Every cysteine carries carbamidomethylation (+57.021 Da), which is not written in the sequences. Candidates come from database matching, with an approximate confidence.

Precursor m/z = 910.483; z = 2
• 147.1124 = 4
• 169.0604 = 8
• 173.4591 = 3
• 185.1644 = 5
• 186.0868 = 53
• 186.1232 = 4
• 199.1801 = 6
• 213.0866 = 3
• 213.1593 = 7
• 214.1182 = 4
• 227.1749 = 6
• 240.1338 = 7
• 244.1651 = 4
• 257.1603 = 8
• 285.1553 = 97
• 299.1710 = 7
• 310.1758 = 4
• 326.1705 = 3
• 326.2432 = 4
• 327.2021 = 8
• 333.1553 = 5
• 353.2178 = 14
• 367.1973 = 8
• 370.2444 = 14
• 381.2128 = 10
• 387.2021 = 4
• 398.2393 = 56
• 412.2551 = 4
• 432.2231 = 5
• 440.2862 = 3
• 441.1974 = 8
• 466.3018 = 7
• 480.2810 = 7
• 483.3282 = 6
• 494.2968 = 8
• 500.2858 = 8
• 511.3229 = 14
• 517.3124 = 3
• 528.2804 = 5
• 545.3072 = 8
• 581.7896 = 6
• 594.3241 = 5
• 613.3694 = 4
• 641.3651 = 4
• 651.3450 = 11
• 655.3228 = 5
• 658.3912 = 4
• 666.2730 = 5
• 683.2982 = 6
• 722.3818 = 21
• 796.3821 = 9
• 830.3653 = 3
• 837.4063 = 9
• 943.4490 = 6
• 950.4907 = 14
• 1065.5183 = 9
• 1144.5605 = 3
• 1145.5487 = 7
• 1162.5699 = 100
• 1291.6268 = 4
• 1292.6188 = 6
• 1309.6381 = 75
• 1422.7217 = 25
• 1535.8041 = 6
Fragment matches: y1 +K (147.1124), y2 +Y (310.1758), y3 +G (367.1973), y4 +I (480.2810), y5 +N (594.3241), y6 +G (651.3450), y7 +A (722.3818), y8 +D (837.4063), y9 +L (950.4907), y10 +D (1065.5183), y11 +P (1162.5699), y11^2+ (581.7896), y12 +F (1309.6381), y12^2+ (655.3228), y13 +I (1422.7217), y14 +L (1535.8041), b2 +AN (186.0868), b3 +V (285.1553), b4 +L (398.2393), b5 +I (511.3229), b6 +F (658.3912), y11-H2O (1144.5605), y11-NH3 (1145.5487), y12-H2O (1291.6268), y12-NH3 (1292.6188), b2-NH3 (169.0604), b4-NH3 (381.2128), b5-NH3 (494.2968), b6-NH3 (641.3651), a3 (257.1603), a4 (370.2444), a5 (483.3282), int(VL-CO) (185.1644), int(NV-CO) (186.1232), int(LI-CO) (199.1801), int(PD) (213.0866), int(VL) (213.1593), int(NV) (214.1182), int(LI) (227.1749), int(PDL) (326.1705), int(VLI) (326.2432), int(NVL) (327.2021), int(NVLI) (440.2862), int(PDLD) (441.1974)
Rank 1: ANVLIFPDLDAGNIGYK
Confidence in the match: 0.98
Could also be: -
Modifications: none | Calculated mass: 1818.9516 Da | Explained intensity: 85% | Bond coverage: 15 of 16 | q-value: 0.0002

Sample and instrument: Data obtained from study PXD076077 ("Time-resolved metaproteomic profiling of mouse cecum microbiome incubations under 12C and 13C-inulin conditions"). Proteins were cut into peptides with trypsin. How were the spectra acquired? On Orbitrap Fusion, using HCD.